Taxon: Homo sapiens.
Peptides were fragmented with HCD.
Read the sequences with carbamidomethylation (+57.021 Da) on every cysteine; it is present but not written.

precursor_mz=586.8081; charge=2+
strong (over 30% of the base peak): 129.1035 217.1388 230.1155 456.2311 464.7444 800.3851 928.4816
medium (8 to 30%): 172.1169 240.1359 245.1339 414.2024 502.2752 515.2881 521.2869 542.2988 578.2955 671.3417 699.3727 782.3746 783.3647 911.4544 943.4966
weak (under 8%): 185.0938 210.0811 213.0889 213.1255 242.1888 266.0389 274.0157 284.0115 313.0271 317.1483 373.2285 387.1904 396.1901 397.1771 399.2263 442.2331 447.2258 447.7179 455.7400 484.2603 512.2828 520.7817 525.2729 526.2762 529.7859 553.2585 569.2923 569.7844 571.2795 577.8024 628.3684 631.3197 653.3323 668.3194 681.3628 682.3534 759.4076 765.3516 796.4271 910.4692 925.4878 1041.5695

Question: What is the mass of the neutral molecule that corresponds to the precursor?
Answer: Multiplying (m/z − 1.00728) by 2 gives a neutral mass of 1171.602 Da.

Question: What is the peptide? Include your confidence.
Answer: MIKEEKPSPN, near certain

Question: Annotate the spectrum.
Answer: int PS 185.0938, y2-NH3 213.0889, a2 217.1388, y2 230.1155, int IK 242.1888, b2 245.1339, y3 317.1483, b3 373.2285, int KEE 387.1904, y4-H2O 396.1901, y4-NH3 397.1771, y4 414.2024, int EKPS 442.2331, y8-H2O^2+ 455.7400, y8-NH3^2+ 456.2311, y8^2+ 464.7444, b4-H2O 484.2603, b4 502.2752, y9-H2O^2+ 512.2828, int KEEK 515.2881, b9^2+ 520.7817, y9^2+ 521.2869, y5-NH3 525.2729, y5 542.2988, parent-H2O^2+ 577.8024, parent-NH3^2+ 578.2955, b5 631.3197, y6-H2O 653.3323, y6 671.3417, b6 759.4076, y7-H2O 782.3746, y7-NH3 783.3647, y7 800.3851, y8-H2O 910.4692, y8-NH3 911.4544, b8-H2O 925.4878, y8 928.4816, b8 943.4966, y9 1041.5695

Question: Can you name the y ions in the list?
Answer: y2, y3, y4, y5, y6, y7, y8 and y9.

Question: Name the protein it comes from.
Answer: Izumo sperm-egg fusion protein 1 (IZUMO1, Q8IYV9), residues 256 to 265.

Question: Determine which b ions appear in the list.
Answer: b2, b3, b4, b5, b6, b8 and b9.